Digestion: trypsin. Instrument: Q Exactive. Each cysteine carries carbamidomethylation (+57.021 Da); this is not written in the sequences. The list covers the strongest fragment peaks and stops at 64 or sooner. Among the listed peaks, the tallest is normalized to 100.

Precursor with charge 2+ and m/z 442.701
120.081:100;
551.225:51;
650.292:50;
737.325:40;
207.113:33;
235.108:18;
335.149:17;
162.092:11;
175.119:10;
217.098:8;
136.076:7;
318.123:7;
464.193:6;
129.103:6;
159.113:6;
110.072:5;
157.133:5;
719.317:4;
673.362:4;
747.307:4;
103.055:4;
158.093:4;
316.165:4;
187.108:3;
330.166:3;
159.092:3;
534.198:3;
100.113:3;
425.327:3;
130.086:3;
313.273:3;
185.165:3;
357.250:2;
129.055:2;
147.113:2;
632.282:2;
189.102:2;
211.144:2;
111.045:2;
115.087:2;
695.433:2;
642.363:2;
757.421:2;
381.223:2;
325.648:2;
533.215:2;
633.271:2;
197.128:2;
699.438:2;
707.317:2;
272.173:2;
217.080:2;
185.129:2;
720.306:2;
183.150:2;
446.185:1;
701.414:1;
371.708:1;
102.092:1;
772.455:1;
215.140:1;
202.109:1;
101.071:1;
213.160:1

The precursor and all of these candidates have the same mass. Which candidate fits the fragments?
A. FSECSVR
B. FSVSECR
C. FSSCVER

Select B (FSVSECR). Matches among the b and y ions: 5 for A, 8 for B and 5 for C.

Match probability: 0.99
Peak assignments: y1+ = 175.119, y2+ = 335.149, y3+ = 464.193, y4+ = 551.225, y5+ = 650.292, y5++ = 325.648, y6+ = 737.325, b2+ = 235.108, y1-NH3+ = 158.093, y2-NH3+ = 318.123, y3-H2O+ = 446.185, y4-H2O+ = 533.215, y4-NH3+ = 534.198, y5-H2O+ = 632.282, y5-NH3+ = 633.271, y6-H2O+ = 719.317, b2-H2O+ = 217.098, b3-H2O+ = 316.165, a2+ = 207.113, internal SV-CO = 159.113, internal SV = 187.108, internal SE = 217.080, immonium F = 120.081